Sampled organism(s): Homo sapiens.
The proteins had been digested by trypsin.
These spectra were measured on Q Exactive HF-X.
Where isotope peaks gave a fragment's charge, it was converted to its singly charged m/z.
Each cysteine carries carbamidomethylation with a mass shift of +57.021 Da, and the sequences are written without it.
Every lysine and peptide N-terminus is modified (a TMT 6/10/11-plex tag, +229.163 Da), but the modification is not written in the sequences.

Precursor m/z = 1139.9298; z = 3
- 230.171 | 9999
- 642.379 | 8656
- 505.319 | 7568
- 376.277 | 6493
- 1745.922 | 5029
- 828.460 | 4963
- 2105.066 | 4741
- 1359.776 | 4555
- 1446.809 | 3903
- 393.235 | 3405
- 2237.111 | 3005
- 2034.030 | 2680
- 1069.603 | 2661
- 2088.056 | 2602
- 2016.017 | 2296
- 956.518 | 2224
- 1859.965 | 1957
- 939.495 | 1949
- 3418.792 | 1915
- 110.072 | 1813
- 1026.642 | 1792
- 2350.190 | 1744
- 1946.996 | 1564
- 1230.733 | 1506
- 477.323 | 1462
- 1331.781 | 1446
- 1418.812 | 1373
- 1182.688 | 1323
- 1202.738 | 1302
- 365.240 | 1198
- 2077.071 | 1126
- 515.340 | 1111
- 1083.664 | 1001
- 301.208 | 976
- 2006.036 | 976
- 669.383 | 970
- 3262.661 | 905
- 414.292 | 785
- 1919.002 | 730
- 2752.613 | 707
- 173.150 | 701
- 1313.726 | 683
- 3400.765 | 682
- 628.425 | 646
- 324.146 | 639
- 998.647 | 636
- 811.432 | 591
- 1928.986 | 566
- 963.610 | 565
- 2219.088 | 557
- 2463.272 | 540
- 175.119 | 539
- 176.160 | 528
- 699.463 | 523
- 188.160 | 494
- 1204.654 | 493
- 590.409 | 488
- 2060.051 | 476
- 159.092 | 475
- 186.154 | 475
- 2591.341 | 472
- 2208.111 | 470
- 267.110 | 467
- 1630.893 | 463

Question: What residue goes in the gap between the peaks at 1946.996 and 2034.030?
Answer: With a residue mass of 87.032, serine (S) matches the gap of 87.034.

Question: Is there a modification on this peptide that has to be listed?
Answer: No reportable modification.

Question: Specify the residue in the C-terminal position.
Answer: That is lysine (K).

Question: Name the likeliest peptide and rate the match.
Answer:
#1 YIYKGFESPSDNSSAMLLQWHEK: firm, 99%

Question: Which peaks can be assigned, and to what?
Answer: 376.277 y1+, 505.319 y2+, 642.379 y3+, 828.460 y4+, 956.518 y5+, 1069.603 y6+, 1182.688 y7+, 1313.726 y8+, 393.235 b1+, 669.383 b3+, 1026.642 b4+, 1083.664 b5+, 1230.733 b6+, 1359.776 b7+, 1446.809 b8+, 1630.893 b10+, 1745.922 b11+, 1859.965 b12+, 1946.996 b13+, 2034.030 b14+, 2105.066 b15+, 811.432 y4-NH3+, 939.495 y5-NH3+, 1928.986 b13-H2O+, 2016.017 b14-H2O+, 2088.056 b15-NH3+, 2219.088 b16-NH3+, 365.240 a1+, 998.647 a4+, 1202.738 a6+, 1331.781 a7+, 1418.812 a8+, 1919.002 a13+, 2006.036 a14+, 2077.071 a15+, 267.110 int(HE), 324.146 int(WH), 110.072 immonium H, 159.092 immonium W, 230.171 whole tag

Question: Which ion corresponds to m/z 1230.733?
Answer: m/z 1230.733 is labelled b6+, which refers to the first 6 residues (YIYKGF), charge 1+.

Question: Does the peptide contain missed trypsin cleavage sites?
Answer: The sequence shows 1: after K4.

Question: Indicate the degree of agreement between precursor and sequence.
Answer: -0.2 ppm, based on a calculated m/z of 1139.9301.